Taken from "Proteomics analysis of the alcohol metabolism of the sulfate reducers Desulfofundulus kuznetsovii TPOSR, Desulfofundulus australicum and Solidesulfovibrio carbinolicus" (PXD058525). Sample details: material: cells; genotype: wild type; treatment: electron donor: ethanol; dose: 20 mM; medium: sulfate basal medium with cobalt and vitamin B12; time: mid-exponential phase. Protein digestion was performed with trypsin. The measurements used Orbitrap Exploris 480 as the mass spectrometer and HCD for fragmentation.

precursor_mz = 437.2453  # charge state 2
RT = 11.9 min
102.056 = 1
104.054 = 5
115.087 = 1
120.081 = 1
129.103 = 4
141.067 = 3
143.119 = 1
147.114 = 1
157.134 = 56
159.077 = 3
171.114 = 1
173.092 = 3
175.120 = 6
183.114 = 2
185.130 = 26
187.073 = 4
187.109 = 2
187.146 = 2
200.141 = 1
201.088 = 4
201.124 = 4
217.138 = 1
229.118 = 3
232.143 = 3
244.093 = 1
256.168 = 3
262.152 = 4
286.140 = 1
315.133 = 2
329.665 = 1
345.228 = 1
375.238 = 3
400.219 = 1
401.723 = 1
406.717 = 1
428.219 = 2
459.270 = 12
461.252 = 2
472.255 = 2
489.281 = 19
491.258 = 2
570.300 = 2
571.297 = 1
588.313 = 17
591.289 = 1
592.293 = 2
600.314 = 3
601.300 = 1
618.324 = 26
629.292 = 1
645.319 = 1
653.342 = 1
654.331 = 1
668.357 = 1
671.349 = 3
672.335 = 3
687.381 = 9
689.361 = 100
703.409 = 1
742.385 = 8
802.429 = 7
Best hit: ALAENLSR
Posterior probability: 99%
Other contenders: none
Formula: C36H64N12O13
Theoretical neutral mass: 872.4716 Da
Intensity explained: 71%
Residues the ladder does not order: none
What each peak is: 102.056: imm E, 157.134: a2, 173.092: internal AE-CO, 175.120: y1, 183.114: internal LS-H2O, 185.130: b2, 201.088: internal AE, 201.124: internal LS, 244.093: internal EN, 256.168: b3, 262.152: y2, 315.133: internal AEN, 375.238: y3, 401.723: y7++, 428.219: internal LAEN, 472.255: y4-NH3, 489.281: y4, 600.314: y5-H2O, 601.300: y5-NH3, 618.324: y5, 671.349: y6-H2O, 672.335: y6-NH3, 689.361: y6
Probable co-eluting peptide: ADVENLGR (2+, m/z 437.23): 187.073: b2, 232.143: y2, 286.140: b3, 345.228: y3, 459.270: y4, 588.313: y5, 687.381: y6